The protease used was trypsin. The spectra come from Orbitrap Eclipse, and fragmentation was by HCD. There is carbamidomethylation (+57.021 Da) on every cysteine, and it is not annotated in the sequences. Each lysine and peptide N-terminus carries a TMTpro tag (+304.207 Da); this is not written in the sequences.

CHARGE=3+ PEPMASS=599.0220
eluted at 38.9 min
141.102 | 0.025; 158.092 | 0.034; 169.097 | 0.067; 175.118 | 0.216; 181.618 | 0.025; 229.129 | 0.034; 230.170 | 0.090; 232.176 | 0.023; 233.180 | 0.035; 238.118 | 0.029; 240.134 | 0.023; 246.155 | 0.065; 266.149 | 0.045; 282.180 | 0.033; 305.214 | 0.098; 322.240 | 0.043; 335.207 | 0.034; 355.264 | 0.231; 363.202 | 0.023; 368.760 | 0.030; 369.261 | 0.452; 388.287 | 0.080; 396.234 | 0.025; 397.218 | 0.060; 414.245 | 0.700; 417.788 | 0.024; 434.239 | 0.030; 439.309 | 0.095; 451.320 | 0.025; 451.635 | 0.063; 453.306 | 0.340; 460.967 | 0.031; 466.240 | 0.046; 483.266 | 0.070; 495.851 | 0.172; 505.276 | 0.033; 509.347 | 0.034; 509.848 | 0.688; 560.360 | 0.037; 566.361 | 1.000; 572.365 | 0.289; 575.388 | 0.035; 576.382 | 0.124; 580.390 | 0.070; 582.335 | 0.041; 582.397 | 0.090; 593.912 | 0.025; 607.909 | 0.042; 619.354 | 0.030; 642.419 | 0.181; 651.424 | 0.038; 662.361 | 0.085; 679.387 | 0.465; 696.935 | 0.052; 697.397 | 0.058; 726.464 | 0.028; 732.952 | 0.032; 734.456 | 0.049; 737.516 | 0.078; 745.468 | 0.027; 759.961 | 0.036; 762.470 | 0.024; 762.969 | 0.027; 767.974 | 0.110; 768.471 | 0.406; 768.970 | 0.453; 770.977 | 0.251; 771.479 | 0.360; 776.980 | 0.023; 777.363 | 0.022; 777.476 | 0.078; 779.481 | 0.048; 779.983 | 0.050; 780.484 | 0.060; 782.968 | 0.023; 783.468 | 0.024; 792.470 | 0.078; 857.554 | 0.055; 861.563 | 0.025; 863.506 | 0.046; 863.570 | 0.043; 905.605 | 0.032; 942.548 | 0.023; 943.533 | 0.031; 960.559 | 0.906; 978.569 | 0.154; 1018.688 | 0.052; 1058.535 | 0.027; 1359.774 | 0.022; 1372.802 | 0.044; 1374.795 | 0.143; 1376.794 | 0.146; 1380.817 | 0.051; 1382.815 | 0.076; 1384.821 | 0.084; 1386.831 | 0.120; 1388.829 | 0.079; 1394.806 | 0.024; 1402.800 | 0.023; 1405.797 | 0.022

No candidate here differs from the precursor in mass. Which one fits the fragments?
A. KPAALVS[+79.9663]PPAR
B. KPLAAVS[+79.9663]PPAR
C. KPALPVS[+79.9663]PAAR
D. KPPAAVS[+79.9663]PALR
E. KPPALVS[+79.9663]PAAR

Final answer: C, KPALPVS[+79.9663]PAAR.

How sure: high, 99%
Fragment ions:
- 566.36: precursor-H3PO4³⁺
- 960.56: y10-H3PO4
- 414.25: y4
- 509.85: b4²⁺
- 679.39: y7-H3PO4
- 369.26: b1²⁺
- 453.31: b3²⁺
- 175.12: y1
- 642.42: b7-H3PO4²⁺
- 305.21: whole tag
- 792.47: y8-H3PO4
- 737.52: b1
- 483.27: y5-H3PO4
- 169.10: int. PA
- 246.16: y2
- 397.22: y4-NH3
- 1018.69: b4
- 863.51: y9-H3PO4
- 607.91: b6²⁺
- 582.34: y6-H3PO4
- 158.09: y1-NH3
- 229.13: y2-NH3
- 282.18: int. PAL
- 905.61: b3
- 726.46: b9-H3PO4²⁺
- 1058.54: y10
- 396.23: y4-H2O
- 141.10: int. PA-CO
- 417.79: b2²⁺
- 240.13: int. PAA
- 777.36: y7